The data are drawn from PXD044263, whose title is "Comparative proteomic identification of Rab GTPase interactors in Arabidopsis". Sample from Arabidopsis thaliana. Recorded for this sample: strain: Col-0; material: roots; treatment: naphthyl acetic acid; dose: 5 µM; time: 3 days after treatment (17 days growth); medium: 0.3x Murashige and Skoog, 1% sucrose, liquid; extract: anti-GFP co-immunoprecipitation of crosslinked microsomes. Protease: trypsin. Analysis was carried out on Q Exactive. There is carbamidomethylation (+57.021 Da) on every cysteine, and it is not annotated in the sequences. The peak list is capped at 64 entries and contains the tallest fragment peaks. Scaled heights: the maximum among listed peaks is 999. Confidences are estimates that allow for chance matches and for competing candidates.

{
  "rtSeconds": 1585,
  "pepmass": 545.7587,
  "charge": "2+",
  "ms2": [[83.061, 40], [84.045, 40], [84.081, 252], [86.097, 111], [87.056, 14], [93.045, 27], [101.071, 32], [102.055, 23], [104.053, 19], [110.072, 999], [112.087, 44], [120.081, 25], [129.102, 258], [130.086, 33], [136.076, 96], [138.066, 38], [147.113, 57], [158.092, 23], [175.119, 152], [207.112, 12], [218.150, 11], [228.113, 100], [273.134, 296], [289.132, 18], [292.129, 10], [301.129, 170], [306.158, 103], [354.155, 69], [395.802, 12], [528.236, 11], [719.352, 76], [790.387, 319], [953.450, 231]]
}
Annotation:
  175.119 y1
  306.158 y2
  719.352 y6
  790.387 y7
  953.450 y8
  301.129 b2
  158.092 y1-NH3
  289.132 y2-NH3
  354.155 b3-H2O
  273.134 a2
  292.129 internal-YAG
  84.045 Imm-E-H2O
  101.071 Imm-Q
  102.055 Imm-E
  104.053 Imm-M
  110.072 Imm-H
  112.087 Imm-R-NH3
  136.076 Imm-Y
Likeliest peptide: HYAGVQEMR
Chance of being right: 99%
Modifications: none
Molecular formula: C46H71N15O14S
Theoretical neutral mass: 1089.5026 Da
Intensity explained: 73%